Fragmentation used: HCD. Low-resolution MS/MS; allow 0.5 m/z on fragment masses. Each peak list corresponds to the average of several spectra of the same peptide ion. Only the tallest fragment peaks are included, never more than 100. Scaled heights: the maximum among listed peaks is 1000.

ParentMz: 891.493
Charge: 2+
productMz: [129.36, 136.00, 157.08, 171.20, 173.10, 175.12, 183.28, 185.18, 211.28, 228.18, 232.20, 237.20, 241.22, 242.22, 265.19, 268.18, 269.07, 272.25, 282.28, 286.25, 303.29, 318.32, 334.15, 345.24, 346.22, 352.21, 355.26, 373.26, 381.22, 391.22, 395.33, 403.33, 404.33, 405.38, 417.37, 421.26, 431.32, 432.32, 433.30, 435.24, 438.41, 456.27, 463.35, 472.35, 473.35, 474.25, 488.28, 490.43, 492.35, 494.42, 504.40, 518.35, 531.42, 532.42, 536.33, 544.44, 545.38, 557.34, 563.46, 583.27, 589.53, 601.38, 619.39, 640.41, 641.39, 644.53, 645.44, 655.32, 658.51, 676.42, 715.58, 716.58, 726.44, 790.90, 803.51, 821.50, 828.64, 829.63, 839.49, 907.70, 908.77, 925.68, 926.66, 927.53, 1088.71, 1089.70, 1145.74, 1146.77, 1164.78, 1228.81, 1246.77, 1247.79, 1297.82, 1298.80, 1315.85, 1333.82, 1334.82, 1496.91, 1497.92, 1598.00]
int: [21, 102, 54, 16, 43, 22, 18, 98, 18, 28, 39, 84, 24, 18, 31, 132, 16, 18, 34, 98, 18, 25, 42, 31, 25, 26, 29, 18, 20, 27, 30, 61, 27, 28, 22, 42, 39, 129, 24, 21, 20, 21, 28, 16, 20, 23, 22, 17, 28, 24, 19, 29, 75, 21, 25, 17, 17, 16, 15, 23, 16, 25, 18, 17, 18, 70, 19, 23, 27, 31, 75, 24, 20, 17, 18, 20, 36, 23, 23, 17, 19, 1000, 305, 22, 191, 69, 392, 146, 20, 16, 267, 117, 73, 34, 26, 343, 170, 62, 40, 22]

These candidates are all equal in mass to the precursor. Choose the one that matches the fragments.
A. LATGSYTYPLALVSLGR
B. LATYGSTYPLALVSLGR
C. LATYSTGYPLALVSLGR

C, peptide LATYSTGYPLALVSLGR. Matched b and y ions stand at 17 for A, 17 for B and 20 for C.

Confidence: firm
Peak identities:
136.00: imm(Y)
175.12: y1
185.18: b2
232.20: y2
268.18: b3-H2O
286.25: b3
345.24: y3
421.26: a4
431.32: b4-H2O
432.32: y4
433.30: y4 13C
463.35: y9 2+
518.35: b5-H2O
531.42: y5
532.42: y5 13C
536.33: b5
619.39: b6-H2O
644.53: y6
645.44: y6 13C
676.42: b7-H2O
715.58: y7
716.58: y7 13C
828.64: y8
829.63: y8 13C
839.49: b8-H2O
925.68: y9
926.66: y9 13C
1088.71: y10
1089.70: y10 13C
1145.74: y11
1146.77: y11 13C
1228.81: y12-H2O
1246.77: y12
1247.79: y12 13C
1315.85: y13-H2O
1333.82: y13
1334.82: y13 13C
1496.91: y14
1497.92: y14 13C
1598.00: y15